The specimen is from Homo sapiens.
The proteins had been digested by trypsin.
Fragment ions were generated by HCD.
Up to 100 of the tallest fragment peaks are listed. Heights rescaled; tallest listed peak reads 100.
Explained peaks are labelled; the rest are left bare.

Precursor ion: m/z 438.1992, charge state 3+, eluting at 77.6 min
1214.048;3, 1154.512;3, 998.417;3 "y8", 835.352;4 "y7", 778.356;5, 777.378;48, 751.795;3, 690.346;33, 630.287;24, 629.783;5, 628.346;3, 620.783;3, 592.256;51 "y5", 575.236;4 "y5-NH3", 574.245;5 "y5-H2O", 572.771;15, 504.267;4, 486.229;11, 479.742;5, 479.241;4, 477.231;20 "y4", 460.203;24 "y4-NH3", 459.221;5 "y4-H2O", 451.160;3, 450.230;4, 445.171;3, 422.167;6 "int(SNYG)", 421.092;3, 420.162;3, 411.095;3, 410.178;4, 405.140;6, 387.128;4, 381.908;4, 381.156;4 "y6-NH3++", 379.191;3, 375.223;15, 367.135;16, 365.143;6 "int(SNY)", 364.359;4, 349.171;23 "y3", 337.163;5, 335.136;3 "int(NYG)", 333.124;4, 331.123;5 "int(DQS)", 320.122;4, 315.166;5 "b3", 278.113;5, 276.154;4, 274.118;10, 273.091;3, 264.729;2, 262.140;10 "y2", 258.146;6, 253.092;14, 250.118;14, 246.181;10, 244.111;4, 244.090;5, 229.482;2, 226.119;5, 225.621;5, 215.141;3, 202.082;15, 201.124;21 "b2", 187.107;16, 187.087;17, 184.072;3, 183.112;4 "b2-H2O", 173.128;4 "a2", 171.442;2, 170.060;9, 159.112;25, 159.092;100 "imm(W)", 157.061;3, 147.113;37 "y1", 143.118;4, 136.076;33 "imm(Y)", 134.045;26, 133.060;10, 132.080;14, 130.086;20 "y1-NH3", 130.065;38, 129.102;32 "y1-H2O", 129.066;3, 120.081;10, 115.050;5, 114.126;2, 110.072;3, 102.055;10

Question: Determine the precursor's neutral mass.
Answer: With 1.00728 as the proton mass, (m/z − 1.00728) × 3 = 1311.576 Da.

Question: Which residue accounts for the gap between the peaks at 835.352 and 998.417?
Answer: It works out to 163.065, which fits tyrosine (Y) (residue mass 163.063).

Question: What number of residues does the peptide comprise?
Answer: It contains 11 residues.

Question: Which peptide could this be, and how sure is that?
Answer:
- ISNYGWDQSDK 0.99

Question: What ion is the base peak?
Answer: The m/z 159.092 peak is imm(W), meaning the immonium ion of tryptophan.

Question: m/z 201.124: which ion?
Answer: What appears at m/z 201.124 is b2, namely the first 2 residues (IS), charge 1+.